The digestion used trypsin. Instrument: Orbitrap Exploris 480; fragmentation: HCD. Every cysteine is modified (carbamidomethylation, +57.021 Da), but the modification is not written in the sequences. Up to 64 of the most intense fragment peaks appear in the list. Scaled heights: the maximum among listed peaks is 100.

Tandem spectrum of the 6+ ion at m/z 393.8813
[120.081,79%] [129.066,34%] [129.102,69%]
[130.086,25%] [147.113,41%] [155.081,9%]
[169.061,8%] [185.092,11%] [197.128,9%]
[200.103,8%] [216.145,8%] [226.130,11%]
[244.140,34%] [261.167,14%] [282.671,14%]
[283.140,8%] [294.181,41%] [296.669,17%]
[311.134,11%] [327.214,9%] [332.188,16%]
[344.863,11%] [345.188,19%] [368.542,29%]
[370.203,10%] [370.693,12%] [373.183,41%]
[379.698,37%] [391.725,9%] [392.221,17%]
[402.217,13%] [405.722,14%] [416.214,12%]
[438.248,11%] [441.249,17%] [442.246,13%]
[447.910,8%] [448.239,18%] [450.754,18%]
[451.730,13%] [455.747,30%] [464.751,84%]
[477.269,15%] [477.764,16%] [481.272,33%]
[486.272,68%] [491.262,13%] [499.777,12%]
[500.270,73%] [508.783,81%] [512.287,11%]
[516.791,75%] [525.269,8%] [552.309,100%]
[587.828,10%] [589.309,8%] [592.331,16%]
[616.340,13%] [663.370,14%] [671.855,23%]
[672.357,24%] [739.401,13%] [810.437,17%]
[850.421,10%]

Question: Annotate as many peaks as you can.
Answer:
m/z 147.113: y1 +K
m/z 294.181: y2 +F
m/z 441.249: y3 +F
m/z 512.287: y4 +A
m/z 481.272: y8 2+
m/z 516.791: y9 2+ +A
m/z 344.863: y9 3+
m/z 552.309: y10 2+ +A
m/z 368.542: y10 3+
m/z 587.828: y11 2+ +A
m/z 392.221: y11 3+
m/z 616.340: y12 2+ +G
m/z 244.140: b2 +RS
m/z 373.183: b3 +E
m/z 379.698: b6 2+ +TQR
m/z 464.751: b8 2+ +LG
m/z 500.270: b9 2+ +A
m/z 129.102: y1-H2O
m/z 130.086: y1-NH3
m/z 671.855: y13-NH3 2+
m/z 226.130: b2-H2O
m/z 370.693: b6-H2O 2+
m/z 455.747: b8-H2O 2+
m/z 491.262: b9-H2O 2+
m/z 216.145: a2
m/z 345.188: a3
m/z 129.066: GA internal
m/z 200.103: AQ internal
m/z 327.214: RLG internal
m/z 120.081: immonium F
m/z 672.357: y13-NH3 2+ M+1

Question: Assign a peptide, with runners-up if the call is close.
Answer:
1) RSETQRLGAQGAAAVRGHAFFK, probability 0.99

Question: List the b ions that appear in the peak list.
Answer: b2, b3, b6, b8 and b9.

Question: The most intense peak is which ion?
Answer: The peak at m/z 552.309 comes from y10 2+, that is, the last 10 residues (AAVRGHAFFK), charge 2+.

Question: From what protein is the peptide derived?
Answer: Ribosomal protein S6 kinase (LOC113504422, A0A7E5WP50), residues 313 to 334.